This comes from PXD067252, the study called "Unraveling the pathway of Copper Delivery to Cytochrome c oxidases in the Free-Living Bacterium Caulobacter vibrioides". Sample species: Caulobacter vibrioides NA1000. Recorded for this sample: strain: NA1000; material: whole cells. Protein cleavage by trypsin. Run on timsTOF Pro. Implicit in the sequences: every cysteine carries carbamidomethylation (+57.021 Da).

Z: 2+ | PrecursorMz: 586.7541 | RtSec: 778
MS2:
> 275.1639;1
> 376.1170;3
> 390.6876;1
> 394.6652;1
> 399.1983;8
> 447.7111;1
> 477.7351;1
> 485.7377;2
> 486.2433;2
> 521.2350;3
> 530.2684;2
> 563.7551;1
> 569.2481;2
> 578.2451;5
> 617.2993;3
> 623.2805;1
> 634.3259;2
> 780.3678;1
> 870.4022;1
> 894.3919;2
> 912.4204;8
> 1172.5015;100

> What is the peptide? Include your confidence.
MEDYSESRR
Reliability: 0.99

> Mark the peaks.
  634.33 y(5)
  399.20 y(6) 2+
  912.42 y(7)
  521.24 y(8) 2+
  376.12 b(3)
  530.27 y(4)-NH3
  617.30 y(5)-NH3
  780.37 y(6)-NH3
  390.69 y(6)-NH3 2+
  447.71 y(7)-H2O 2+
  578.25 p-NH3 2+
  1172.50 p

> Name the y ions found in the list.
y5, y6, y7 and y8.

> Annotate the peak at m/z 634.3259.
The peak at m/z 634.3259 belongs to y(5), i.e. the last 5 residues (SESRR), charge 1+.

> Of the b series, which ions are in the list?
b3.

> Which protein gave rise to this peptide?
Photosensory histidine protein kinase LovK (lovK, A0A0H3C379), residues 1 to 9.